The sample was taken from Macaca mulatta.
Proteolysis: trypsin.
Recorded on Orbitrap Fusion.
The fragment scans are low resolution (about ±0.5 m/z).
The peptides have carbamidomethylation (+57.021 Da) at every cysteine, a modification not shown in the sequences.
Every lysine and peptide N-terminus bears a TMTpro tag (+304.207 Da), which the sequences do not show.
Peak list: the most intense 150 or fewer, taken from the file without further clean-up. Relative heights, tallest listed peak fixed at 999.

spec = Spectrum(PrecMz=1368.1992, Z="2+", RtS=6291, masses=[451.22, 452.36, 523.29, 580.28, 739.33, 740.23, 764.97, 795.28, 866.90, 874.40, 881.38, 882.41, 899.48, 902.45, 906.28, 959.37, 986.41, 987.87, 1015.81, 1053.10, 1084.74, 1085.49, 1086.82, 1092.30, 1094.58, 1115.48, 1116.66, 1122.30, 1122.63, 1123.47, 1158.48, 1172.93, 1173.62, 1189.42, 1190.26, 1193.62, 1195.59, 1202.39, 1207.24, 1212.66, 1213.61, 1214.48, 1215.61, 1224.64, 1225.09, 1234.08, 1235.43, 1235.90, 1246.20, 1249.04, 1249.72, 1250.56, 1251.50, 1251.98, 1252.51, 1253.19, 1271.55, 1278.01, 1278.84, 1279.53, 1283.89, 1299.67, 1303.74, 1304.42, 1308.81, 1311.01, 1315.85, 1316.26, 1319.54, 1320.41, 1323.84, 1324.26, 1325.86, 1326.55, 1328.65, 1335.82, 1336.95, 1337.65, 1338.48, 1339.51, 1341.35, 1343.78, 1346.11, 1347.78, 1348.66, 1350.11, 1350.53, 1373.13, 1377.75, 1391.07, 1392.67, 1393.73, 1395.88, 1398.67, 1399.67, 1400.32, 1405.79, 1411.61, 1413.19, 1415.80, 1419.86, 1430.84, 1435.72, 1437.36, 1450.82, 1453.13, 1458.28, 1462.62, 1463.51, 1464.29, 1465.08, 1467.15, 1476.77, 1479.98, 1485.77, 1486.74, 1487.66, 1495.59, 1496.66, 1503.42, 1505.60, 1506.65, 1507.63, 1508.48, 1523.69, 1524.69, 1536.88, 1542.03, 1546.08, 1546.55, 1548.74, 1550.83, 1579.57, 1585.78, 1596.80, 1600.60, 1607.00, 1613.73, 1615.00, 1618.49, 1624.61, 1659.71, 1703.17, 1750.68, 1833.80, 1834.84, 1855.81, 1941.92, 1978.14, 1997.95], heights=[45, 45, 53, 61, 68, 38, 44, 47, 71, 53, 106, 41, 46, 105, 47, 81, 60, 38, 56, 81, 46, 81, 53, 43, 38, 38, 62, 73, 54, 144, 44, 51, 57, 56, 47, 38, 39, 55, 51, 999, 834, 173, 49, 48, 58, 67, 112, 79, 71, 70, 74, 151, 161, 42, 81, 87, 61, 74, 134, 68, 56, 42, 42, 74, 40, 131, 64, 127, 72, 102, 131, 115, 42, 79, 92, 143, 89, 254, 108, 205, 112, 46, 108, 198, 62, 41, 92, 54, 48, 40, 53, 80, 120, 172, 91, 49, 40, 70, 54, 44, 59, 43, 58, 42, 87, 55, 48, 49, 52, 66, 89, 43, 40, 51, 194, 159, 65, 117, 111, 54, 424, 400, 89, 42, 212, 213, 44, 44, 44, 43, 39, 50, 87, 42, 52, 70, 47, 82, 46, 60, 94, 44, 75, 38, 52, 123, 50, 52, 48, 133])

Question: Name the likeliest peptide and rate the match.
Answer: FASEYGYQSWPSFSTLEK
Posterior probability: 0.99

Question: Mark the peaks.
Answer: y1 (451.22) | b2 (523.29) | y2 (580.28) | b4 (739.33) | b4 iso1 (740.23) | a5 (874.40) | y5 (881.38) | y5 iso1 (882.41) | b5 (902.45) | b6 (959.37) | a7 (1094.58) | b7 (1122.63) | y8-NH3 (1195.59) | y8 (1212.66) | y8 iso1 (1213.61) | b8 (1250.56) | b9-H2O (1319.54) | b9 (1337.65) | b9 iso1 (1338.48) | y9 (1398.67) | y9 iso1 (1399.67) | y10 (1485.77) | y10 iso1 (1486.74) | b10-H2O (1505.60) | b10-H2O iso1 (1506.65) | b10 (1523.69) | b10 iso1 (1524.69) | y11-NH3 (1596.80) | y11 (1613.73) | b14 (1941.92)

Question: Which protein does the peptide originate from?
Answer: Beta-mannosidase (MANBA, A0A1D5QDB9), residues 551 to 568 (shared; other genes: 1).